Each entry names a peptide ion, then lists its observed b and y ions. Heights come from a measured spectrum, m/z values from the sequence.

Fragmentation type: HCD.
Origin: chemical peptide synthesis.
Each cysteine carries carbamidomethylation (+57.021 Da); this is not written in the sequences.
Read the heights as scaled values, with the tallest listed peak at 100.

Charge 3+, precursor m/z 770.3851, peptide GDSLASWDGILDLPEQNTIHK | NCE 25
147.113:5[y1] 260.088:18[b3] 284.172:4[y2] 373.172:9[b4] 444.209:16[b5] 483.754:18[y8++] 531.241:9[b6] 654.351:9[y11++]
717.320:4[b7] 739.404:15[y13++] 796.918:62[y14++] 869.448:3[y7] 889.957:60[y15++] 933.473:100[y16++] 966.500:39[y8] 968.992:89[y17++]
1025.534:5[y18++] 1079.584:14[y9] 1194.611:13[y10] 1307.695:9[y11]

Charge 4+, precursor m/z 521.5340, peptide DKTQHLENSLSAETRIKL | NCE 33
132.102:100[y1] 173.092:6[b3++] 187.144:24[y3++] 244.129:29[b2] 260.197:28[y2] 305.651:28[b5++] 315.719:40[y5++] 345.177:7[b3]
351.837:4[b9+++] 362.193:16[b6++] 373.281:4[y3] 380.240:7[y6++] 415.758:12[y7++] 418.542:4[b11+++] 426.714:21[b7++] 442.221:2[b12+++]
459.274:52[y8++] 473.235:8[b4] 483.736:29[b8++] 485.235:6[b13+++] 491.947:3[y13+++] 515.816:18[y9++] 527.252:84[b9++] 529.382:11[y4]
537.634:11[y14+++] 559.332:18[y10++] 570.952:7[b15+++] 583.794:15[b10++] 610.294:56[b5] 614.002:25[y16+++] 616.354:23[y11++] 627.310:11[b11++]
630.430:44[y5] 651.345:13[b17+++] 662.828:5[b12++] 680.875:24[y12++] 737.417:29[y13++] 759.472:39[y6] 805.947:12[y14++] 830.509:31[y7]
852.421:5[b7] 917.541:55[y8] 1030.625:6[y9] 1053.496:4[b9]

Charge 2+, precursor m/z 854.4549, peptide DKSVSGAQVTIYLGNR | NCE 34
175.119:68[y1] 244.129:54[b2] 331.161:22[b3] 430.230:24[b4] 459.267:30[y4] 622.331:32[y5] 836.462:77[y7] 935.531:34[y8]
1063.589:37[y9] 1191.648:50[y11] 1278.680:100[y12] 1377.749:29[y13] 1464.781:59[y14]